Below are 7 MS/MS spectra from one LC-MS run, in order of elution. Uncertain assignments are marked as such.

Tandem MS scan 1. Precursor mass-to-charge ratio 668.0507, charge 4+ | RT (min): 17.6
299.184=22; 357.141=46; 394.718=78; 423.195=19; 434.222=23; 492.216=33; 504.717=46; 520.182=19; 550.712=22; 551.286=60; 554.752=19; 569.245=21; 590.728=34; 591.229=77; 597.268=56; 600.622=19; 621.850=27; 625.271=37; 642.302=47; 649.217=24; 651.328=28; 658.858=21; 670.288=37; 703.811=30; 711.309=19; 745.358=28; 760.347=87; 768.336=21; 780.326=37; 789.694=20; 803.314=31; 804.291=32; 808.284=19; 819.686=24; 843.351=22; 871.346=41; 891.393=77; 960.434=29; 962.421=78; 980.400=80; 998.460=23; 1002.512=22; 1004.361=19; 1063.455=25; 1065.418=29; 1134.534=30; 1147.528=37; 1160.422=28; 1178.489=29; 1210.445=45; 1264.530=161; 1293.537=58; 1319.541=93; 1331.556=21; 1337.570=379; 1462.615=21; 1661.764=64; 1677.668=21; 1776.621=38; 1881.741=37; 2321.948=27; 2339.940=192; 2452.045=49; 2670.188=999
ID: [Carbamidomethyl]-VHKEC[Carbamidomethyl]C[Carbamidomethyl]HGDLLEC[Carbamidomethyl]ADDRADLAK [possible, 55%]; VH[Carbamidomethyl]KEC[Carbamidomethyl]C[Carbamidomethyl]HGDLLEC[Carbamidomethyl]ADDRADLAK [unlikely, 10%]; VHK[Carbamidomethyl]EC[Carbamidomethyl]C[Carbamidomethyl]HGDLLEC[Carbamidomethyl]ADDRADLAK [unlikely, 5%]
The doubt is over which residue is modified.
Interpreted peaks under the best match:
394.718  y7^2
891.393  y16-NH3^2
1661.764  y15
551.286  b4
1293.537  b10
2452.045  b20
504.717  b7^2
871.346  b6
780.326  b19^3
1881.741  b15
590.728  b9^2
1134.534  y10
703.811  b11^2
1065.418  b8
745.358  y13^2
2321.948  b19-NH3
843.351  a6
768.336  b12^2
1677.668  b13-H2O
711.309  b5

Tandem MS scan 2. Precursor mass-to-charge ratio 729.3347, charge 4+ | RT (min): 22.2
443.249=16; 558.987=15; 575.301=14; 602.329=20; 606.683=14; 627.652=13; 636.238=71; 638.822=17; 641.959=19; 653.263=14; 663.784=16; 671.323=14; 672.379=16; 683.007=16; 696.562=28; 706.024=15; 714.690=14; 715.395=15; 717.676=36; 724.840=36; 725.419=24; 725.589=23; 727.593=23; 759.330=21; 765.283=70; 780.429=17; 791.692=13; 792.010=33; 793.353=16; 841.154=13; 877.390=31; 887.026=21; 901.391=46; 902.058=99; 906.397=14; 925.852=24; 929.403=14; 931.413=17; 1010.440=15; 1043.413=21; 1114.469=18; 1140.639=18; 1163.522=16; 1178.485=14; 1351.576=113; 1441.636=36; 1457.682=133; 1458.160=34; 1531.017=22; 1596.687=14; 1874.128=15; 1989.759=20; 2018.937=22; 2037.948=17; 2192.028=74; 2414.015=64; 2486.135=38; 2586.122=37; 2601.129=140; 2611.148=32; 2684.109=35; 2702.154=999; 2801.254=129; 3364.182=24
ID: LVTDLTKVH[Carbamidomethyl]TEC[Carbamidomethyl]C[Carbamidomethyl]HGDLLEC[Carbamidomethyl]ADDR [unlikely, 15%]; LVTDLTK[Carbamidomethyl]VHTEC[Carbamidomethyl]C[Carbamidomethyl]HGDLLEC[Carbamidomethyl]ADDR [unlikely, 10%]; LVTD[Carbamidomethyl]LTKVHTEC[Carbamidomethyl]C[Carbamidomethyl]HGDLLEC[Carbamidomethyl]ADDR [unlikely, 5%]
The doubt is over which residue is modified.
Interpreted peaks under the best match:
2702.154  y22
2601.129  y21
2801.254  y23
1351.576  y22^2
636.238  y5
765.283  y6
901.391  y22^3
2486.135  y20
724.840  prec-H2O^4
2684.109  y22-H2O
925.852  y15^2
2018.937  b17-H2O
641.959  b16^3
1163.522  y10
1178.485  y19-NH3^2

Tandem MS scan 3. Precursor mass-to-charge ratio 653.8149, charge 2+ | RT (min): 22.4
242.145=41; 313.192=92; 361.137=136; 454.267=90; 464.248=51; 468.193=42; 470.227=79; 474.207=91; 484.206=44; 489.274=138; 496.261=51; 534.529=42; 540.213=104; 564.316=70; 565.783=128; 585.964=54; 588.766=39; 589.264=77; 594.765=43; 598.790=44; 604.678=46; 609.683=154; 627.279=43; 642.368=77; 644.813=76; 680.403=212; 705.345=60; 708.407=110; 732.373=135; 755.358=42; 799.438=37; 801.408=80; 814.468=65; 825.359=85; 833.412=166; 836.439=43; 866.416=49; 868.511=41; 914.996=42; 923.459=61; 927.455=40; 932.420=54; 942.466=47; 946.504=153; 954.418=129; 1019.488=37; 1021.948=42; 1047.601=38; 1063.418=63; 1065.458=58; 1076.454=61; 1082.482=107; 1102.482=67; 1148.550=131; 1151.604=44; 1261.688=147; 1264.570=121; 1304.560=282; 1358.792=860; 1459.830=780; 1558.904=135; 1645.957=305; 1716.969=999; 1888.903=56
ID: unidentified

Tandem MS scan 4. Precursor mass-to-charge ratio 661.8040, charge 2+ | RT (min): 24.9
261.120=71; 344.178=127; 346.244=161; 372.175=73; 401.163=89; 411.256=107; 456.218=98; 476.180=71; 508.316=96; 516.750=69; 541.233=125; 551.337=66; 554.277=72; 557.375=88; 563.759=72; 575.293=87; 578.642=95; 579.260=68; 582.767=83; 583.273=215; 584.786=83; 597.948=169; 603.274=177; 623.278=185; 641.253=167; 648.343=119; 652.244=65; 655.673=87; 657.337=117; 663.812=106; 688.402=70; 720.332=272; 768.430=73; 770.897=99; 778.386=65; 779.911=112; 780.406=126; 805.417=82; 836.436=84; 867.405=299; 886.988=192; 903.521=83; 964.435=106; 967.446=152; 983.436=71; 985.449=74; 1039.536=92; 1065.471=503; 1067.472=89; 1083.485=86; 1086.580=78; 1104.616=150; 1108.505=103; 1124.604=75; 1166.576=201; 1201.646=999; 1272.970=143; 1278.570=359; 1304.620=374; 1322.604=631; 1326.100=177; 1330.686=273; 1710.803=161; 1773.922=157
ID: GTVTD[Dehydrated]FPGFDER [likely, 70%]; GTVT[Dehydrated]DFPGFDER [unlikely, 20%]
The doubt is over which residue is modified.
Interpreted peaks under the best match:
1322.604  prec
1065.471  y9
867.405  y7
720.332  y6
623.278  y5
603.274  b6
964.435  y8
456.218  b5
582.767  y10^2

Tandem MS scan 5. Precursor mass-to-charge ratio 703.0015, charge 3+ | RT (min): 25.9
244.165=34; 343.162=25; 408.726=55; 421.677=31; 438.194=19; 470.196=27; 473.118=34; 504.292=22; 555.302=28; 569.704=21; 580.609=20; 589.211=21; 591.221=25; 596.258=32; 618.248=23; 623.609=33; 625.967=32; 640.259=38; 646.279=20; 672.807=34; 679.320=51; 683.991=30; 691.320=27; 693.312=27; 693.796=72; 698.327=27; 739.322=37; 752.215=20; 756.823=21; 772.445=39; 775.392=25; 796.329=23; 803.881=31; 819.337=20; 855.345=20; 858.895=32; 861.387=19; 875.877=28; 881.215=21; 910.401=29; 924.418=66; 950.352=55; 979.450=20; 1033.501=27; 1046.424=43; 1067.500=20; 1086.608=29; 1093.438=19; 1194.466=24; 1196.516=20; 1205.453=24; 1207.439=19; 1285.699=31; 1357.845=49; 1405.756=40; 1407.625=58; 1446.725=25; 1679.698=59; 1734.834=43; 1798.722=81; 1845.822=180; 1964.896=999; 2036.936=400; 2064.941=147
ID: AAFTE[Dehydrated]C[Carbamidomethyl]C[Carbamidomethyl]QAADKAAC[Carbamidomethyl]LLPK [likely, 75%]; AAFT[Dehydrated]EC[Carbamidomethyl]C[Carbamidomethyl]QAADKAAC[Carbamidomethyl]LLPK [unlikely, 15%]
The doubt is over which residue is modified.
Interpreted peaks under the best match:
1964.896  y17
1845.822  b17-H2O
950.352  b8
679.320  y18^3
772.445  y7
739.322  b14^2
244.165  y2
858.895  y15^2
1285.699  y12
1086.608  y10
875.877  b16^2
819.337  b15^2
1207.439  b11

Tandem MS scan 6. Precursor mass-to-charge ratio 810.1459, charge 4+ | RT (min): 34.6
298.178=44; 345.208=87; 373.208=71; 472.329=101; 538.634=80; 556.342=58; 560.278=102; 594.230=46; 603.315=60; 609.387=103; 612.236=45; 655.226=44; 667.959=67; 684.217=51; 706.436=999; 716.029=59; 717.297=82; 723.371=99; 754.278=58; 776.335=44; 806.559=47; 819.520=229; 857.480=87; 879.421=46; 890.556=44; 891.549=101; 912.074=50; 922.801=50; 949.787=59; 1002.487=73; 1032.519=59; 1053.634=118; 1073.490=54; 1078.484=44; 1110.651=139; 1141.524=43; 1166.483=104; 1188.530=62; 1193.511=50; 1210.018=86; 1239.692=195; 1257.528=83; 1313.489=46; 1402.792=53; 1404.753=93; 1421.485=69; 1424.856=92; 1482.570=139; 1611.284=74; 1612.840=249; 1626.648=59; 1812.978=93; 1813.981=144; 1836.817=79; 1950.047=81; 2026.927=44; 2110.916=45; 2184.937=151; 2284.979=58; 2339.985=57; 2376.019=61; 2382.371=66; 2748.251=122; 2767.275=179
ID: TTGIVM[Oxidation]DSGDGVTHTVPIYEGYALPHAILR and a potassium ion in place of a proton (+37.956 Da), position not fixed by the fragments [unlikely, 25%]; TTGIVMDSGDGVTHTVP[Oxidation]IYEGYALPHAILR with a potassium ion in place of a proton (+37.956 Da) (unlocalised) [unlikely, 5%]; TTGIVMDSGDGVTH[Oxidation]TVPIYEGYALPHAILR and a potassium ion in place of a proton (+37.956 Da), position not fixed by the fragments [unlikely, 5%]
The doubt is over which residue is modified.
Interpreted peaks under the best match:
706.436  y6
819.520  y7
1239.692  y11
2184.937  b21
1813.981  y16 13C
1110.651  y10
2748.251  b26-H2O
1053.634  y9
609.387  y5
472.329  y4
1812.978  y16
345.208  y6-NH3^2
1210.018  b23^2
1950.047  y17
373.208  b4
754.278  b7-H2O
298.178  int TVP
890.556  y8

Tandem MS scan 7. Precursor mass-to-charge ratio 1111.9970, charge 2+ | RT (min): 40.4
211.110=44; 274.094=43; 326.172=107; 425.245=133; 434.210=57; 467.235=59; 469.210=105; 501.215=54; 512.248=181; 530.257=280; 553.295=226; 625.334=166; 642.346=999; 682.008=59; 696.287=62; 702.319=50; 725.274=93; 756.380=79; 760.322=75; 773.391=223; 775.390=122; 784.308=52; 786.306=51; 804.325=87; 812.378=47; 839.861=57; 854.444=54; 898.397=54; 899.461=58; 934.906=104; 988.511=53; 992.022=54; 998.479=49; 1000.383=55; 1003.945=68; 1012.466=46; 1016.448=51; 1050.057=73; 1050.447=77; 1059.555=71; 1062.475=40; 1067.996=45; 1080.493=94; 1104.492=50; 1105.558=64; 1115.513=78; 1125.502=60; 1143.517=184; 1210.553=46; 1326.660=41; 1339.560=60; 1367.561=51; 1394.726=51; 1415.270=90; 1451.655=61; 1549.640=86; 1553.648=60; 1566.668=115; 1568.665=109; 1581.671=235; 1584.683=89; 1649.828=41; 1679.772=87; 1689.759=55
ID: TNTNVNC[Carbamidomethyl]PIEC[Carbamidomethyl]FMPLDVQA [probable, 90%]
Cleavage: one end was not made by the enzyme
Interpreted peaks:
642.346  y6
530.257  b5
1581.671  b13
773.391  y7
1143.517  b10
512.248  b5-H2O
625.334  y6-NH3
425.245  int PLDV
326.172  int PLD
1080.493  y9
804.325  b7
1125.502  b10-H2O
786.306  b7-H2O
1062.475  y9-H2O

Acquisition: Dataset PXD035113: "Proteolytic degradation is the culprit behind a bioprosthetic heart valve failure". The sample was sourced from Homo sapiens. Protein digestion was performed with trypsin. Note that the instrument was maXis.